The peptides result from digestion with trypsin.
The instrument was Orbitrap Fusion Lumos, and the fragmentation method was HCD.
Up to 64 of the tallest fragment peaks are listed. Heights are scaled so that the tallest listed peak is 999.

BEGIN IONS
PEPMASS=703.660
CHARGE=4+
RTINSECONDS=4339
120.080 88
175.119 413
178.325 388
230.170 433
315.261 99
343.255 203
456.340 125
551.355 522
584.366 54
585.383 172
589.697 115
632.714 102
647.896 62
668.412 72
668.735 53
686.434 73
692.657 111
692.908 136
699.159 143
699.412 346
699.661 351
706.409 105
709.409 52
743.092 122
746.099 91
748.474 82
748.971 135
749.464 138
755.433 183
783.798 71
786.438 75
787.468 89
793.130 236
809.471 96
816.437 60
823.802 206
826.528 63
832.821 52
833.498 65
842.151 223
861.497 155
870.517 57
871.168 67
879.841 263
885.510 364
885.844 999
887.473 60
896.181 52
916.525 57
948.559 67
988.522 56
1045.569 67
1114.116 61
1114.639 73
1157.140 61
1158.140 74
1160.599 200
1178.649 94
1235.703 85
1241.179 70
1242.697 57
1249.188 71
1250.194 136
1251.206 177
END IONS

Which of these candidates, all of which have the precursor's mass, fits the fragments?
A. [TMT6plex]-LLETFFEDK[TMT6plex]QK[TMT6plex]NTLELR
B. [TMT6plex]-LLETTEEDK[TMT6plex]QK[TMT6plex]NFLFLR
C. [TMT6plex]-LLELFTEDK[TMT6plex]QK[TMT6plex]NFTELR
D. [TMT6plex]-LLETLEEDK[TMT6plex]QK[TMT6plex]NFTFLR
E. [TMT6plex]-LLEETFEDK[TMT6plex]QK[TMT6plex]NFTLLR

Choice B, [TMT6plex]-LLETTEEDK[TMT6plex]QK[TMT6plex]NFLFLR.

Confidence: 99%
What each peak is:
175.119	y1 +R
809.471	y6
647.896	y8^2+ +QK[TMT6plex]
826.528	y9^2+ +K[TMT6plex]
551.355	y9^3+
589.697	y10^3+ +D
948.559	y11^2+ +E
632.714	y11^3+
709.409	y13^3+ +TE
1114.116	y14^2+ +T
743.092	y14^3+
1178.649	y15^2+ +E
823.802	y16^3+ +L
343.255	b1 +[TMT6plex]-L
456.340	b2 +L
585.383	b3 +E
686.434	b4 +T
787.468	b5 +T
916.525	b6 +E
1045.569	b7 +E
1160.599	b8 +D
706.409	b12^3+
755.433	b13^3+ +F
793.130	b14^3+ +L
842.151	b15^3+ +F
879.841	b16^3+ +L
668.412	b4-18
315.261	a1
699.159	precursor-18^4+
699.412	precursor-17^4+
120.080	imm F
230.170	intact tag
699.661	precursor-17^4+ 13C